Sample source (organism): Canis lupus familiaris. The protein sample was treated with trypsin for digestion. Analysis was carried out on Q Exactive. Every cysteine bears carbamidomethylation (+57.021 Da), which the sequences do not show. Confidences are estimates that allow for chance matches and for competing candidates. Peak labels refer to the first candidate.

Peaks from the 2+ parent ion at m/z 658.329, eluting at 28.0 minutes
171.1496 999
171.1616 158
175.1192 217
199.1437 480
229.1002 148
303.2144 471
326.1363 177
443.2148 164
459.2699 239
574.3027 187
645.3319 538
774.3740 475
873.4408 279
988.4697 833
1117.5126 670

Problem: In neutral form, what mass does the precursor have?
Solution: 1314.643 Da [(m/z − 1.00728) × 2].

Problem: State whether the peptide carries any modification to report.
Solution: Negative.

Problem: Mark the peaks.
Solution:
mz,ion
171.15,a2
175.12,y1
199.14,b2
443.21,b4
459.27,y4
645.33,y6
774.37,y7
873.44,y8
988.47,y9
1117.51,y10

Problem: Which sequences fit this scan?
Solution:
  VVEDVEADQVGR	confident, 99%

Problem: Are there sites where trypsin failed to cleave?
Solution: There are none.

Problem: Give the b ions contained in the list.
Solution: b2 and b4.

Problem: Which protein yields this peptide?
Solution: Semaphorin-4B (A0A8C0RB01), residues 673 to 684; it is shared, with other genes numbering 1.

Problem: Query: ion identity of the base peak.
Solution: For m/z 171.1496, the assignment is a2: the first 2 residues (VV), charge 1+, minus CO.